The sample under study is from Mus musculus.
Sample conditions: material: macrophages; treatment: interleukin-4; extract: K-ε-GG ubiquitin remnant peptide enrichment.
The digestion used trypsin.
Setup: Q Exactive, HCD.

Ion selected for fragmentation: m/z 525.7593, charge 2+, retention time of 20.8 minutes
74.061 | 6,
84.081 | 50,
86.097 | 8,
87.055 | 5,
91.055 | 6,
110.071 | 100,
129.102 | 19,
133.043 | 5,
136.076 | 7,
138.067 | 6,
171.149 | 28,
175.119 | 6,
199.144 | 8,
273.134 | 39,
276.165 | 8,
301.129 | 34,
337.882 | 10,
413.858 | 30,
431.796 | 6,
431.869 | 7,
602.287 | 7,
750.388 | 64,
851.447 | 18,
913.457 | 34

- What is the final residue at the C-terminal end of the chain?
  That is arginine (R).

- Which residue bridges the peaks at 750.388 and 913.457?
  The gap comes to 163.069. The residue that fits is tyrosine (Y), residue mass 163.063.

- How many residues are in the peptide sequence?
  Residue count: 7.

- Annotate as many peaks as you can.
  {"immonium H": 110.071, "immonium Y": 136.076, "y1": 175.119, "a2": 273.134, "b2": 301.129, "y5": 750.388, "y6": 913.457}

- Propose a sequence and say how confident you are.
  1. HYFEK(gg)GR - very likely

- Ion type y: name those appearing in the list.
  y1, y5 and y6.

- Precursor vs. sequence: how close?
  The expected m/z is 525.7594, making the error -0.2 ppm.